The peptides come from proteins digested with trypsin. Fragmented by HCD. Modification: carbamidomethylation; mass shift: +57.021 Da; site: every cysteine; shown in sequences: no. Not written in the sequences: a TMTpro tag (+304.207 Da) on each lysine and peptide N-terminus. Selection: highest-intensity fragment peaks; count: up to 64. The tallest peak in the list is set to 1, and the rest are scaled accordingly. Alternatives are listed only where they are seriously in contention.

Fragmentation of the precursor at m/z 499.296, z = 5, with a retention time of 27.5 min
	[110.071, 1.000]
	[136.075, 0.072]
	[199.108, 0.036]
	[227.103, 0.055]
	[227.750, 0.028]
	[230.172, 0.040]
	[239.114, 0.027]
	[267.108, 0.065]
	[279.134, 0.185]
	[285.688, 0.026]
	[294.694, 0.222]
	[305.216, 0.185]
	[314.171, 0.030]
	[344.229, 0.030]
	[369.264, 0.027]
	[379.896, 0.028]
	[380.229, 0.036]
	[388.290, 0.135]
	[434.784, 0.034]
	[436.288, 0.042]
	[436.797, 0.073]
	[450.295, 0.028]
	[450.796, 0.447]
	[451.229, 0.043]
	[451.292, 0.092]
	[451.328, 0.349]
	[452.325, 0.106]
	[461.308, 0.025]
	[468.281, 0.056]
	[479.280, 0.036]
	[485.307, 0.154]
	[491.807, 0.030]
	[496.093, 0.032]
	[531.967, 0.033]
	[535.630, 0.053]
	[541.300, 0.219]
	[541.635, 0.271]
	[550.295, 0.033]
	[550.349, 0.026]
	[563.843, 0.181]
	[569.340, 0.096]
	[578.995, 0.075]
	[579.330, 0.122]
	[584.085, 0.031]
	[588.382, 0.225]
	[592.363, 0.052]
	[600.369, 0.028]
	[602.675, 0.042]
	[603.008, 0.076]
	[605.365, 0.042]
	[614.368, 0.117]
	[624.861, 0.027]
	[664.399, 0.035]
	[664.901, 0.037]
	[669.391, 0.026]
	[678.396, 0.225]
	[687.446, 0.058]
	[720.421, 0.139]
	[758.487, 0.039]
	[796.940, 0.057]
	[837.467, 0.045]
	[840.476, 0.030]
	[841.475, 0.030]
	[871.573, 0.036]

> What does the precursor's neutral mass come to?
Subtract 1.00728 from the m/z and multiply the result by 5: 2491.444 Da.

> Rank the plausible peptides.
YKPETQHELAVHK (0.99)

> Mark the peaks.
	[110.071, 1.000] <Imm-H>
	[136.075, 0.072] <Imm-Y>
	[199.108, 0.036] <int PE-CO>
	[227.103, 0.055] <int PE>
	[227.750, 0.028] <none>
	[230.172, 0.040] <none>
	[239.114, 0.027] <int HE-CO>
	[267.108, 0.065] <int HE>
	[279.134, 0.185] <none>
	[285.688, 0.026] <none>
	[294.694, 0.222] <y2 2+>
	[305.216, 0.185] <tag ion>
	[314.171, 0.030] <int ELA>
	[344.229, 0.030] <y3 2+>
	[369.264, 0.027] <none>
	[379.896, 0.028] <y7 3+>
	[380.229, 0.036] <y7 3+ isotope>
	[388.290, 0.135] <none>
	[434.784, 0.034] <none>
	[436.288, 0.042] <y5 2+>
	[436.797, 0.073] <none>
	[450.295, 0.028] <none>
	[450.796, 0.447] <b2 2+>
	[451.229, 0.043] <int HELA>
	[451.292, 0.092] <none>
	[451.328, 0.349] <none>
	[452.325, 0.106] <none>
	[461.308, 0.025] <none>
	[468.281, 0.056] <b1>
	[479.280, 0.036] <none>
	[485.307, 0.154] <none>
	[491.807, 0.030] <y6-H2O 2+>
	[496.093, 0.032] <none>
	[531.967, 0.033] <none>
	[535.630, 0.053] <none>
	[541.300, 0.219] <b8 3+>
	[541.635, 0.271] <b8 3+ isotope>
	[550.295, 0.033] <none>
	[550.349, 0.026] <none>
	[563.843, 0.181] <b4 2+>
	[569.340, 0.096] <y7 2+>
	[578.995, 0.075] <b9 3+>
	[579.330, 0.122] <b9 3+ isotope>
	[584.085, 0.031] <none>
	[588.382, 0.225] <y2>
	[592.363, 0.052] <none>
	[600.369, 0.028] <none>
	[602.675, 0.042] <b10 3+>
	[603.008, 0.076] <b10 3+ isotope>
	[605.365, 0.042] <b5-H2O 2+>
	[614.368, 0.117] <b5 2+>
	[624.861, 0.027] <y8-NH3 2+>
	[664.399, 0.035] <none>
	[664.901, 0.037] <none>
	[669.391, 0.026] <b6-H2O 2+>
	[678.396, 0.225] <b6 2+>
	[687.446, 0.058] <y3>
	[720.421, 0.139] <none>
	[758.487, 0.039] <y4>
	[796.940, 0.057] <y11 2+>
	[837.467, 0.045] <none>
	[840.476, 0.030] <none>
	[841.475, 0.030] <none>
	[871.573, 0.036] <y5>